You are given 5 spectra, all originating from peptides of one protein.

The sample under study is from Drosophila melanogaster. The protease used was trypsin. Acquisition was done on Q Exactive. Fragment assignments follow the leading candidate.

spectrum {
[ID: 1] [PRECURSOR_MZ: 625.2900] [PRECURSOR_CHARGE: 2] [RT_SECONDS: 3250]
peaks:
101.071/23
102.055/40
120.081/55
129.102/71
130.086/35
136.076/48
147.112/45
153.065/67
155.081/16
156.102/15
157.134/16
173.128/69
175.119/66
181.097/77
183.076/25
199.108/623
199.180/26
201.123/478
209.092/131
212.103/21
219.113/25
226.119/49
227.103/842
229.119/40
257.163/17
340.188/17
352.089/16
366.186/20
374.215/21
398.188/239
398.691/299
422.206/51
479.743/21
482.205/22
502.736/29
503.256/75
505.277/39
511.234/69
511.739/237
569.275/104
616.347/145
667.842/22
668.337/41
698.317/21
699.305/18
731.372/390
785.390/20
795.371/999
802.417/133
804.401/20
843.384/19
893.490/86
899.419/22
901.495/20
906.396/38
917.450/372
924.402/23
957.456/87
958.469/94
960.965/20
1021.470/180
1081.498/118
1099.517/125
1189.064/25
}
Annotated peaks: 147.112 = y(1), 422.206 = y(3), 569.275 = y(4), 698.317 = y(5), 795.371 = y(6), 398.188 = y(6) 2+, 924.402 = y(7), 1021.470 = y(8), 511.234 = y(8) 2+, 229.119 = b(2), 129.102 = y(1)-H2O, 130.086 = y(1)-NH3, 257.163 = y(2)-H2O, 505.277 = y(4)-CH4SO, 731.372 = y(6)-CH4SO, 906.396 = y(7)-H2O, 201.123 = a(2), 340.188 = internal IPE, 101.071 = Q immonium, 102.055 = E immonium, 120.081 = F immonium
Suggested sequence: DIPEPEFM(ox)QK (secure)

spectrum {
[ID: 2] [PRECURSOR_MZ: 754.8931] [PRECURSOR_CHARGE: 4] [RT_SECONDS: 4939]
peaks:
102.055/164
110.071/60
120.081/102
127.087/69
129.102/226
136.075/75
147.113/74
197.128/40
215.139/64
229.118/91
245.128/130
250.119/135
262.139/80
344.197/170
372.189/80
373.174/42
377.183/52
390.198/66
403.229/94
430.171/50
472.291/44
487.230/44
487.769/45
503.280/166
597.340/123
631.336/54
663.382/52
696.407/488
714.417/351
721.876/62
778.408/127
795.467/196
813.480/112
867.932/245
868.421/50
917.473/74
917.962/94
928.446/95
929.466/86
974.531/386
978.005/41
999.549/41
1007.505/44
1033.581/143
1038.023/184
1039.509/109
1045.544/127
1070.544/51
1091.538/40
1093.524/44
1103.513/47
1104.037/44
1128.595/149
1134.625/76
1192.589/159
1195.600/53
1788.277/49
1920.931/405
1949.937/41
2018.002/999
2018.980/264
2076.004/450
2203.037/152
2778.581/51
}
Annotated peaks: 147.113 = y(1), 262.139 = y(2), 390.198 = y(3), 503.280 = y(4), 631.336 = y(5), 778.408 = y(6), 974.531 = y(8), 487.769 = y(8) 2+, 1192.589 = y(10), 721.876 = y(12) 2+, 867.932 = y(14) 2+, 917.473 = y(15) 2+, 1920.931 = y(16), 2018.002 = y(17), 1038.023 = y(18) 2+, 714.417 = b(6), 813.480 = b(7), 999.549 = b(9), 1070.544 = b(19) 2+, 129.102 = y(1)-H2O, 372.189 = y(3)-H2O, 373.174 = y(3)-NH3, 1093.524 = y(19)-H2O 2+, 597.340 = b(5)-H2O, 696.407 = b(6)-H2O, 795.467 = b(7)-H2O, 102.055 = a(1), 215.139 = a(2), 197.128 = internal PV, 229.118 = internal VE, 245.128 = internal PF, 344.197 = internal PFV, 430.171 = internal YEH, 472.291 = internal KPFV, 110.071 = H immonium, 120.081 = F immonium, 136.075 = Y immonium
Suggested sequence: ELKPFVVEGPSVYEHIM(ox)APVFQLQDK (secure)

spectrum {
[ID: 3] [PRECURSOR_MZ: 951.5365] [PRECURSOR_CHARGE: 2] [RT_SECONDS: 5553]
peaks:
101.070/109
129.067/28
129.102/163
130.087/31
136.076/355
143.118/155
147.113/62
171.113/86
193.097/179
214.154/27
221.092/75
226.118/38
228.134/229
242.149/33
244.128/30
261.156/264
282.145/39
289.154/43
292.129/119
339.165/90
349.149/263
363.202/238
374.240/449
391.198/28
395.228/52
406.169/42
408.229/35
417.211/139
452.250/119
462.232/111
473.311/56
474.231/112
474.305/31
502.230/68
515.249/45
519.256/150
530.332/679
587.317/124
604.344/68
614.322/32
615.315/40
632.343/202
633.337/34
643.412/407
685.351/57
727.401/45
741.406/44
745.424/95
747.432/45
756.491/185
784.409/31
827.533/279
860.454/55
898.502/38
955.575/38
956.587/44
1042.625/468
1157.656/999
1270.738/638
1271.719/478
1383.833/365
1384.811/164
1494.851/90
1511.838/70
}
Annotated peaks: 147.113 = y(1), 261.156 = y(2), 374.240 = y(3), 473.311 = y(4), 530.332 = y(5), 643.412 = y(6), 756.491 = y(7), 827.533 = y(8), 1042.625 = y(10), 1157.656 = y(11), 1270.738 = y(12), 1383.833 = y(13), 171.113 = b(2), 228.134 = b(3), 391.198 = b(4), 519.256 = b(5), 632.343 = b(6), 745.424 = b(7), 860.454 = b(8), 129.102 = y(1)-H2O, 130.087 = y(1)-NH3, 244.128 = y(2)-NH3, 1494.851 = y(14)-NH3, 747.432 = y(14)-H2O 2+, 502.230 = b(5)-NH3, 614.322 = b(6)-H2O, 615.315 = b(6)-NH3, 143.118 = a(2), 363.202 = a(4), 604.344 = a(6), 193.097 = internal GY-CO, 214.154 = internal QL-CO, 221.092 = internal GY, 242.149 = internal QL, 292.129 = internal YQ, 349.149 = internal GYQ, 462.232 = internal IGYQ, 101.070 = Q immonium, 136.076 = Y immonium
Suggested sequence: GIGYQLLDSQALLGVLNK (secure)

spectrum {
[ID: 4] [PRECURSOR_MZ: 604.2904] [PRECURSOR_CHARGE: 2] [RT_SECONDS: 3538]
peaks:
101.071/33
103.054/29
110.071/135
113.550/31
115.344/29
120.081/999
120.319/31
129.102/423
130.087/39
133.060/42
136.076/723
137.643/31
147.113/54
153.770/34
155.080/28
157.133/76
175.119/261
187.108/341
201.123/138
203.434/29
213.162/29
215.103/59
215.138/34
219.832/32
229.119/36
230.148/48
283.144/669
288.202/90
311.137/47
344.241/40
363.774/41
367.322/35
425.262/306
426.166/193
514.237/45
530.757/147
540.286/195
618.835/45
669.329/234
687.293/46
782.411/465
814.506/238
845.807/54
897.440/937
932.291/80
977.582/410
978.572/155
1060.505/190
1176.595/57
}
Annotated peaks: 175.119 = y(1), 288.202 = y(2), 425.262 = y(3), 540.286 = y(4), 669.329 = y(5), 782.411 = y(6), 897.440 = y(7), 1060.505 = y(8), 530.757 = y(8) 2+, 311.137 = b(2), 426.166 = b(3), 283.144 = a(2), 201.123 = internal DL-CO, 229.119 = internal DL, 110.071 = H immonium, 120.081 = F immonium, 136.076 = Y immonium
Suggested sequence: FYDLEDHLR (secure)

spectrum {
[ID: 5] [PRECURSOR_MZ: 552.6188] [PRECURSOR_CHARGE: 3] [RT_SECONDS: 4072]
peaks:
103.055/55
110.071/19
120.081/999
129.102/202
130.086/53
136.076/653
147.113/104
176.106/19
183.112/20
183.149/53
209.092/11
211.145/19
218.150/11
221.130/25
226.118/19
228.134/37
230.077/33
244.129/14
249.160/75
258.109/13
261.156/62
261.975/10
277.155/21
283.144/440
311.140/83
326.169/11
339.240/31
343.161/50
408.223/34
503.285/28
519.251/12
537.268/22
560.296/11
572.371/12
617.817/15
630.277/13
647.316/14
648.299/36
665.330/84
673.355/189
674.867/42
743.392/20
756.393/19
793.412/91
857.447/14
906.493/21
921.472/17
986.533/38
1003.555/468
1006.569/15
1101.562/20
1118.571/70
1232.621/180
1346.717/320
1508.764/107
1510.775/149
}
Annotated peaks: 147.113 = y(1), 261.156 = y(2), 408.223 = y(3), 537.268 = y(4), 665.330 = y(5), 793.412 = y(6), 906.493 = y(7), 1003.555 = y(8), 1118.571 = y(9), 1232.621 = y(10), 673.355 = y(11) 2+, 1508.764 = y(12), 311.140 = b(2), 560.296 = b(9) 2+, 129.102 = y(1)-H2O, 130.086 = y(1)-NH3, 244.129 = y(2)-NH3, 519.251 = y(4)-H2O, 647.316 = y(5)-H2O, 648.299 = y(5)-NH3, 986.533 = y(8)-NH3, 1101.562 = b(9)-H2O, 283.144 = a(2), 183.149 = internal PL-CO, 211.145 = internal PL, 228.134 = internal LN, 230.077 = internal ND, 249.160 = internal YL-CO, 258.109 = internal QE, 277.155 = internal YL, 326.169 = internal DPL, 339.240 = internal PLK, 343.161 = internal LND, 120.081 = F immonium, 136.076 = Y immonium
Suggested sequence: FYLNDPLKQEFNK (secure)

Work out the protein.
Cilia- and flagella-associated protein 43 (Dmel\CG17687, Q9VU57).